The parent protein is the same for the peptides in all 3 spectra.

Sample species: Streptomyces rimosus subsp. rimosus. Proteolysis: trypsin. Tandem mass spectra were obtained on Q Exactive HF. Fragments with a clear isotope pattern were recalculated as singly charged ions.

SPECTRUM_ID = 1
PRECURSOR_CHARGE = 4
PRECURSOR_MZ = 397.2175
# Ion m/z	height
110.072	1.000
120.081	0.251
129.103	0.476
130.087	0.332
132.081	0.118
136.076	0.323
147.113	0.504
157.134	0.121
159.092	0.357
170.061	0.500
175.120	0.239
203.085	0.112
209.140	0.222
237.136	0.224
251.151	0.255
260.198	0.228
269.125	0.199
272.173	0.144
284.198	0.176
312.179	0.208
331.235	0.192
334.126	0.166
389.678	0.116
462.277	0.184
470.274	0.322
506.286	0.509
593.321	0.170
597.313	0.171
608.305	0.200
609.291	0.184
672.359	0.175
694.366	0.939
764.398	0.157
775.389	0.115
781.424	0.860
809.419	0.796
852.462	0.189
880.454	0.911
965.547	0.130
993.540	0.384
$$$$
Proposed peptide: HVAIHNHALMMALK - 99%
Annotation: 110.072 immonium H | 129.103 y1-H2O | 130.087 y1-NH3 | 147.113 y1 | 203.085 int(MA) | 209.140 a2 | 237.136 b2 | 251.151 int(IH) | 260.198 y2 | 284.198 int(VAI) | 331.235 y3 | 334.126 int(MMA) | 462.277 y4 | 593.321 y5 | 672.359 b6 | 781.424 a7 | 809.419 b7 | 852.462 a8 | 880.454 b8 | 965.547 a9 | 993.540 b9

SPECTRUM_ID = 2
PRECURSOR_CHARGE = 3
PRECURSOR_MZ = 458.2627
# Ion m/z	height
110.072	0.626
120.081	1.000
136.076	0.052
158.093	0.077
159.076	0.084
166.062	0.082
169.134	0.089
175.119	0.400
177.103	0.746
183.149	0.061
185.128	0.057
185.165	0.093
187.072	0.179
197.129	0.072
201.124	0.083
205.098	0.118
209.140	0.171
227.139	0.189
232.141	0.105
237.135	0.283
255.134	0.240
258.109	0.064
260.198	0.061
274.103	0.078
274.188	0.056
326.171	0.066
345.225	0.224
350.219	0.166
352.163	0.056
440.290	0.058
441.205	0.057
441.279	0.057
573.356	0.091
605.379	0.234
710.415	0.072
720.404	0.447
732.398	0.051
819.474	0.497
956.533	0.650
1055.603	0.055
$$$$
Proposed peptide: GFLVHVDFLAVR - 99%
Annotation: 110.072 immonium H | 120.081 immonium F | 158.093 y1-NH3 | 175.119 y1 | 177.103 a2 | 185.128 int(LA) | 205.098 b2 | 209.140 int(VH-CO) | 237.135 int(VH) | 274.188 y2 | 345.225 y3 | 350.219 int(LVH) | 352.163 int(HVD) | 441.279 y4-NH3 | 605.379 y5 | 720.404 y6 | 819.474 y7 | 956.533 y8 | 1055.603 y9

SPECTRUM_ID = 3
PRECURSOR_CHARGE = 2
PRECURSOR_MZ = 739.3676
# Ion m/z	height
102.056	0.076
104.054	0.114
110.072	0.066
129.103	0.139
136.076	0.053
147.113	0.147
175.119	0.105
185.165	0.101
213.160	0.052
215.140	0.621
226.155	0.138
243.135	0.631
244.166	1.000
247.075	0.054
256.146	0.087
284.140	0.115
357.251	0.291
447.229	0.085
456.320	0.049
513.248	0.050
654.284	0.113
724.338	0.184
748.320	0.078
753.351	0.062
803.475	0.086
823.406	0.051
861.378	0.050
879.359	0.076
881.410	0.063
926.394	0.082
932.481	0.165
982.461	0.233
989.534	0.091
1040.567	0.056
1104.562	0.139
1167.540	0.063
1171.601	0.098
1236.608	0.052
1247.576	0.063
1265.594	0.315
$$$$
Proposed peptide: LEMDGESM(+15.99)LVIPK - 99%
Annotation: 102.056 immonium E | 104.054 immonium M | 129.103 y1-H2O | 147.113 y1 | 185.165 int(LV-CO) | 213.160 int(LV) | 215.140 a2 | 226.155 y2-H2O | 243.135 b2 | 244.166 y2 | 247.075 int(MD) | 357.251 y3 | 447.229 int(SM(+15.99)LV) | 456.320 y4 | 803.475 y7 | 989.534 y9 | 1040.567 y10-CH4SO | 1104.562 y10 | 1171.601 y11-CH4SO

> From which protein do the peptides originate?
Large ribosomal subunit protein bL25 (rplY, A0ABY3Z4S0).

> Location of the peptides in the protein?
HVAIHNHALMMALK (41-54), LEMDGESMLVIPK (62-74), GFLVHVDFLAVR (83-94).

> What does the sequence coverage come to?
They account for 39 of the protein's 194 residues (20%).